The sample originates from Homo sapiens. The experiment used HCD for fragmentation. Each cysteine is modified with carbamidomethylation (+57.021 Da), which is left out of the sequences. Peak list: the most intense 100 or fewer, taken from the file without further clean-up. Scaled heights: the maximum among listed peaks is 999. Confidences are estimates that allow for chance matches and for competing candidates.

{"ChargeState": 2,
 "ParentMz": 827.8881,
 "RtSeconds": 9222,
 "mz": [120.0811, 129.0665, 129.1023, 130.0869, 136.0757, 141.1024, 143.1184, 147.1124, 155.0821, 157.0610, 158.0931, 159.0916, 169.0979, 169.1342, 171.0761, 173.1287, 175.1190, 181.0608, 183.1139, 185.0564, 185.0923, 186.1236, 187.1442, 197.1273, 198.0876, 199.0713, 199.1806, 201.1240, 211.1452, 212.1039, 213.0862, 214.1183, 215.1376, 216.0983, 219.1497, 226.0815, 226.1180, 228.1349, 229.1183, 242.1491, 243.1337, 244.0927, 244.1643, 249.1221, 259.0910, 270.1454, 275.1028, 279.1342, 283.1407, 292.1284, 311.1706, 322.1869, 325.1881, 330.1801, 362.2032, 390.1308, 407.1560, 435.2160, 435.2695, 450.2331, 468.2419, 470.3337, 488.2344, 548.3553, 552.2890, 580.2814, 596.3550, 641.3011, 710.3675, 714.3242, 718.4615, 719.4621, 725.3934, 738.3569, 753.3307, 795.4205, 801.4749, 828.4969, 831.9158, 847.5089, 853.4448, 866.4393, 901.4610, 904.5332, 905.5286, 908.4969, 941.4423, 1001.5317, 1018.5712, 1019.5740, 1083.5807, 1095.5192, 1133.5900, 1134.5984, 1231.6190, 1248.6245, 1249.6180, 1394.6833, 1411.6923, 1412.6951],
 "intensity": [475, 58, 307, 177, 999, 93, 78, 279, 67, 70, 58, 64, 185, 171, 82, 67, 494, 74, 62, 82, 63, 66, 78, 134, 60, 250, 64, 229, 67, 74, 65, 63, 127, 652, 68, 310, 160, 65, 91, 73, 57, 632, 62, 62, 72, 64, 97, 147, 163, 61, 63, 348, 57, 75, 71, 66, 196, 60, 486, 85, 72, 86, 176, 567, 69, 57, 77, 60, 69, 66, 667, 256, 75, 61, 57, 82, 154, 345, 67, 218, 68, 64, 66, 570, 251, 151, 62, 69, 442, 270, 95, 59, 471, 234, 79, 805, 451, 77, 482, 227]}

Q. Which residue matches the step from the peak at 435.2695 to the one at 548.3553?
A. Gap: 113.0858 | Match: leucine or isoleucine (L/I) | Residue mass: 113.0841

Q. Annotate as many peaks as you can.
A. y1 +R 175.1190; y2 +F 322.1869; y3 +L 435.2695; y4 +I 548.3553; y6 +GI 718.4615; y7 +E 847.5089; y8 +G 904.5332; y9 +N 1018.5712; y10 +D 1133.5900; y11 +D 1248.6245; y12 +Y 1411.6923; b2 +NE 244.0927; b3 +Y 407.1560; y1-NH3 158.0931; y9-NH3 1001.5317; b2-H2O 226.0815; b3-NH3 390.1308; a2 216.0983; F immonium 120.0811; Y immonium 136.0757; y6 isotope 719.4621; y8 isotope 905.5286; y9 isotope 1019.5740; y10 isotope 1134.5984; y11 isotope 1249.6180; y12 isotope 1412.6951

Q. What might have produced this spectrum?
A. NEYDDNGEGIILFR (confidence 0.99)